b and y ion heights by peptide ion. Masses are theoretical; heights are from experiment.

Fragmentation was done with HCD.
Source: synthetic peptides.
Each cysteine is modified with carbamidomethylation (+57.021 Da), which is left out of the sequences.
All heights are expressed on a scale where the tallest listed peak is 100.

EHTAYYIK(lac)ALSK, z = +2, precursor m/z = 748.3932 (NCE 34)
147.113	20	y1
234.145	30	y2
267.109	100	b2
347.229	17	y3
368.156	20	b3
418.266	27	y4
439.194	7	b4
539.764	4	b8^2
602.257	8	b5
618.382	28	y5
731.466	13	y6
765.320	9	b6
878.404	11	b7
894.529	26	y7
1057.593	22	y8
1078.520	7	b8
1128.630	20	y9
1149.557	6	b9
1229.678	37	y10

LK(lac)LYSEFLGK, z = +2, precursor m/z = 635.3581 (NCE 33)
147.113	8	y1
204.134	27	y2
314.207	76	b2
317.218	23	y3
339.197	1	b5^2
427.292	16	b3
464.287	19	y4
578.816	3	y9^2
593.329	10	y5
680.361	27	y6
806.429	1	b6
843.425	62	y7
956.509	100	y8
1156.625	16	y9

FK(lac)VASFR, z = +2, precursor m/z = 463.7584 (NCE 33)
175.119	15	y1
303.168	1	b5^2
322.187	7	y2
348.192	19	b2
390.224	2	y6^2
409.219	8	y3
447.260	2	b3
480.257	41	y4
579.325	100	y5
779.441	23	y6

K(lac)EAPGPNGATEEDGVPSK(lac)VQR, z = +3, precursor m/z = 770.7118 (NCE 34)
175.119	17	y1
303.178	4	y2
330.166	12	b2
383.690	1	b7^2
393.727	22	y6^2
401.203	16	b3
402.246	4	y3
412.201	5	b8^2
447.719	1	b9^2
555.277	4	b5
602.362	4	y4
689.394	11	y5
744.370	3	y13^2
766.373	2	b7
786.447	100	y6
823.394	2	b8
885.515	2	y7
894.432	5	b9
942.537	9	y8
955.466	2	y18^2
995.479	1	b10
1057.564	7	y9
1124.522	4	b11
1186.606	6	y10
1315.649	3	y11
1425.613	3	b14

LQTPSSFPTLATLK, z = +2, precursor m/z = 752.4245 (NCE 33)
147.113	24	y1
242.150	100	b2
260.197	5	y2
343.198	27	b3
361.245	13	y3
432.282	10	y4
581.329	21	y11^2
743.466	69	y7
890.535	18	y8
977.567	24	y9
1064.599	25	y10
1161.651	100	y11
1262.699	42	y12

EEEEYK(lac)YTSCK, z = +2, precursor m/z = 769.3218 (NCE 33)
147.113	27	y1
259.092	100	b2
388.135	15	b3
517.178	8	b4
880.357	4	b6

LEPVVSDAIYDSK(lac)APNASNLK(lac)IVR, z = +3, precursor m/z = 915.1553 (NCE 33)
175.119	15	y1
243.134	9	b2
274.187	6	y2
340.187	2	b3
387.271	7	y3
439.255	2	b4
587.388	11	y4
592.343	22	y10^2
625.356	2	b6
627.862	3	y11^2
700.472	6	y5
811.420	5	b8
814.515	9	y6
901.547	22	y7
924.504	6	b9
972.584	19	y8
1086.627	15	y9
1183.679	100	y10
1202.594	3	b11
1254.716	20	y11
1289.626	3	b12
1454.833	2	y12

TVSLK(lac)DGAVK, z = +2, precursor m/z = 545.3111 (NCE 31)
147.113	13	y1
201.123	48	b2
245.137	2	y5^2
246.181	5	y2
288.155	7	b3
301.181	1	b5^2
317.218	3	y3
345.195	4	y6^2
374.240	16	y4
401.239	2	b4
401.737	3	y7^2
422.724	1	b8^2
445.253	5	y8^2
472.258	1	b9^2
489.267	12	y5
494.787	1	y9^2
689.383	23	y6
802.467	11	y7
844.441	1	b8
889.499	100	y8
988.567	1	y9

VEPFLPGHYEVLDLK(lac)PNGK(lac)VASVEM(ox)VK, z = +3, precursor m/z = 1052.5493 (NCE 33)
147.113	16	y1
229.118	26	b2
246.181	5	y2
326.171	5	b3
393.217	11	y3
520.764	7	b9^2
522.259	16	y4
568.305	22	y10^2
586.324	6	b5
621.328	5	y5
634.819	28	b11^2
673.853	50	y12^2
708.360	28	y6
773.911	12	y13^2
779.397	43	y7
877.457	6	b8
878.465	37	y8
1040.520	16	b9
1078.581	7	y9
1135.603	15	y10
1139.591	4	b19^2
1169.563	10	b10
1224.644	20	b21^2
1249.646	11	y11
1268.631	32	b11
1346.698	100	y12
1381.715	33	b12
1496.742	22	b13
1546.815	6	y13
1609.826	17	b14
1809.942	17	b15